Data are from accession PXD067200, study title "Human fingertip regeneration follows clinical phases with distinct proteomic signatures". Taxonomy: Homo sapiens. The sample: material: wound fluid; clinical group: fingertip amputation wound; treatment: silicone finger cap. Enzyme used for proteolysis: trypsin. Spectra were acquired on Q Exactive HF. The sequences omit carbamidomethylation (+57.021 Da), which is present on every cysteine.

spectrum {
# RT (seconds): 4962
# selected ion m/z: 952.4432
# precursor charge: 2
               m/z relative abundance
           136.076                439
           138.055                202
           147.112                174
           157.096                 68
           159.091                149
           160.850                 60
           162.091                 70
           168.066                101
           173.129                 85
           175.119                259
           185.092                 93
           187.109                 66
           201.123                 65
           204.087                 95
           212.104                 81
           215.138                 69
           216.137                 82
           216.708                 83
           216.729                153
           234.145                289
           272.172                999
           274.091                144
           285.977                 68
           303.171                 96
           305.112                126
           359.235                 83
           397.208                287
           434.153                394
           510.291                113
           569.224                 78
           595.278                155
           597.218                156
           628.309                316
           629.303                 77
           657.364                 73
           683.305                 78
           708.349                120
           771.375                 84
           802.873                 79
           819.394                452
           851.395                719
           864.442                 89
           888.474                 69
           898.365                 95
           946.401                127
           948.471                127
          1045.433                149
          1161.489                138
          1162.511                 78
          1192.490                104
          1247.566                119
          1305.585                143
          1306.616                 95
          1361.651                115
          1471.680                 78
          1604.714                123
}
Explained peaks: 147.11 y1+; 234.15 y2+; 510.29 y4+; 657.36 y5+; 948.47 y8+; 1247.57 y11+; 1604.71 y14+; 802.87 y14++; 851.40 y15++; 397.21 b4+; 216.14 y2-H2O+; 819.39 y15-CH4SO++; 185.09 b2-H2O+; 136.08 imm(Y)
Candidates: {"TTPPM[Oxidation]LD[Dehydrated]SDGSFFLYSK": "less likely, 35%", "TTPPM[Oxidation]LDSD[Dehydrated]GSFFLYSK": "less likely, 35%", "TTPPM[Oxidation]LDS[Dehydrated]DGSFFLYSK": "less likely, 10%"}
Precursor neutral mass: 1902.872 Da